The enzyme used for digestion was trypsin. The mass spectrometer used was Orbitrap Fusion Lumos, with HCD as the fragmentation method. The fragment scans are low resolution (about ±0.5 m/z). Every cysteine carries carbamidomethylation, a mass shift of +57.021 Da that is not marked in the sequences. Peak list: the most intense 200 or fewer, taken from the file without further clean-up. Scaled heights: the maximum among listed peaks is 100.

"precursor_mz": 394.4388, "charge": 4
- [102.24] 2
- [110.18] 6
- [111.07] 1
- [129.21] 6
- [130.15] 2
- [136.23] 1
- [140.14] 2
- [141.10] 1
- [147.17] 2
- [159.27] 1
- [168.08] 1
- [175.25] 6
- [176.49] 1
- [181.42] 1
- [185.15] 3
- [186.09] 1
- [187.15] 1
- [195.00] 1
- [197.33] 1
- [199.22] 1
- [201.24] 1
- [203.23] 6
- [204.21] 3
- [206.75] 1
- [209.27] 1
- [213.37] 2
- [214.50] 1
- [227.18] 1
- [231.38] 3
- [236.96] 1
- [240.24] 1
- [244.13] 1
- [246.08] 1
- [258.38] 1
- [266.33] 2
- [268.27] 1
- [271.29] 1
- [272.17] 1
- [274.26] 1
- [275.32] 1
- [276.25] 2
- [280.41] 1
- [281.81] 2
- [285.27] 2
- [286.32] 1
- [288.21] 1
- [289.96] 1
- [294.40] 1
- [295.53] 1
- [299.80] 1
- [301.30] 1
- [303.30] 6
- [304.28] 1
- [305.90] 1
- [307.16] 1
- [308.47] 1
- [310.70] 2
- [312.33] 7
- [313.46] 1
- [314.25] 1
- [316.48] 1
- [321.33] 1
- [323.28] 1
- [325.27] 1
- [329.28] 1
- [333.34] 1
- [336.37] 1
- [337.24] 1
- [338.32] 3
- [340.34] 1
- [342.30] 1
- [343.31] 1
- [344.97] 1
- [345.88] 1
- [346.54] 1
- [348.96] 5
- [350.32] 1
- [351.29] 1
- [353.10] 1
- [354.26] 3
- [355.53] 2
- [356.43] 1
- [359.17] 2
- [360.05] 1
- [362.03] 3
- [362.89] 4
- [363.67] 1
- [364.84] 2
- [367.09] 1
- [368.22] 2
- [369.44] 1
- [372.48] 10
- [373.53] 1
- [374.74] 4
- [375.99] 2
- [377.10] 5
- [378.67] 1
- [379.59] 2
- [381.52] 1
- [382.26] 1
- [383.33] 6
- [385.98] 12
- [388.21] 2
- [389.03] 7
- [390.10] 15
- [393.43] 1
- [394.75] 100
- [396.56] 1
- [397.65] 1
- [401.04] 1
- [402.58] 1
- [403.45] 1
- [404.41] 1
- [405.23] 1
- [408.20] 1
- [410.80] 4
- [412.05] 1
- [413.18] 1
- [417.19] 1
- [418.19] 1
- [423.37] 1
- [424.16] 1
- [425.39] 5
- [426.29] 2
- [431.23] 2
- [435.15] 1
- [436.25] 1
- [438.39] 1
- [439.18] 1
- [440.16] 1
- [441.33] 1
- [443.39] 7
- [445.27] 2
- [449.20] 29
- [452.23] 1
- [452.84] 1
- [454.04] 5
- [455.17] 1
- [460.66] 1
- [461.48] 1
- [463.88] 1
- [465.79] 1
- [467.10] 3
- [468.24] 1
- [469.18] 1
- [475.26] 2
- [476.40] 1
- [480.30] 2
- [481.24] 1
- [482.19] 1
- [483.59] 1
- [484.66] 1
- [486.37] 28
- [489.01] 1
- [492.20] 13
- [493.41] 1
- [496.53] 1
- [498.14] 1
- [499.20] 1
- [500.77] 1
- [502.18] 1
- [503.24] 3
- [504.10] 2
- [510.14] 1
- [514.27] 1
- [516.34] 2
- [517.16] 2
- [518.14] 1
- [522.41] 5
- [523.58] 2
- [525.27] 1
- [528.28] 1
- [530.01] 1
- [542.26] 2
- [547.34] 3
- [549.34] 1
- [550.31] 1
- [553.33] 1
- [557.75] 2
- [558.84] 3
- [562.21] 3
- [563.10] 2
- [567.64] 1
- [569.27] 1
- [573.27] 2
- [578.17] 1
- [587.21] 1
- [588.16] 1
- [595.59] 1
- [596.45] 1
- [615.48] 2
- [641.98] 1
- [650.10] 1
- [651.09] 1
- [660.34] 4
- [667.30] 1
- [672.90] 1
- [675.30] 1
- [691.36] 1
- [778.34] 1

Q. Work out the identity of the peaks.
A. 175.25 = y1 | 312.33 = y2 | 425.39 = y3 | 281.81 = y4^2+ | 454.04 = y7^2+ | 522.41 = y8^2+ | 348.96 = y8^3+ | 372.48 = y9^3+ | 410.80 = y10^3+ | 449.20 = y11^3+ | 492.20 = y12^3+ | 203.23 = a2 | 486.37 = y12-18^3+ or y12-17^3+ | 110.18 = immonium H | 426.29 = y3 isotope

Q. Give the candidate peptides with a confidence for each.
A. TEDDAHKSEHLHR
Conf.: 99%

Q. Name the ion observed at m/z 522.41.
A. What appears at m/z 522.41 is y8^2+, namely the last 8 residues (HKSEHLHR), charge 2+.